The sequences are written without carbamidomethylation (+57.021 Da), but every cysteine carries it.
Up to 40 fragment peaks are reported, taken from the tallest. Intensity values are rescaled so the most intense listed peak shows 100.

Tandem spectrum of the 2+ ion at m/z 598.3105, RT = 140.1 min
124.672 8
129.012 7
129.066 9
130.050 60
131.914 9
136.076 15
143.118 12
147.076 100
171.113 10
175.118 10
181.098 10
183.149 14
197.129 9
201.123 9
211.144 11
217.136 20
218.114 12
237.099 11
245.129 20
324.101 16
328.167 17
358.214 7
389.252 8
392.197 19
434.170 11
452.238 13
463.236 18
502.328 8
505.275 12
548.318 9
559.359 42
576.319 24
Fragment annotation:
- 147.076: y1 +Q
- 218.114: y2 +A
- 211.144: b2 +IP
- 358.214: b3 +F
- 505.275: b4 +F
- 576.319: b5 +A
- 129.066: y1-H2O
- 130.050: y1-NH3
- 183.149: a2
- 245.129: internal PF
- 392.197: internal PFF
- 463.236: internal PFFA
Putative peptide: IPFFAPFTGAQ [99%]
Modifications: none
Chemical formula: C60H82N12O14
Theoretical neutral mass: 1194.6073 Da
Explained intensity: 55%
Cleavages seen: 6 of 10
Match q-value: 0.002
Source protein: ABC-type branched-chain amino acid transport system, periplasmic component (Rmet_3153, Q1LIK1)
Taxon: Cupriavidus metallidurans
Peptide ends: one end was not made by the enzyme
Order taken from the database: I1-P2, P6-G9

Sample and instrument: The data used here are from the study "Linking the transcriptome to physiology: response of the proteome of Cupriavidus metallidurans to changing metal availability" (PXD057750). The sample was sourced from Cupriavidus metallidurans CH34. Experimental condition: medium: Tris-buffered mineral salt medium with sodium gluconate. The peptides come from proteins digested with trypsin. Instrument: Orbitrap Exploris 480 (fragmentation by HCD).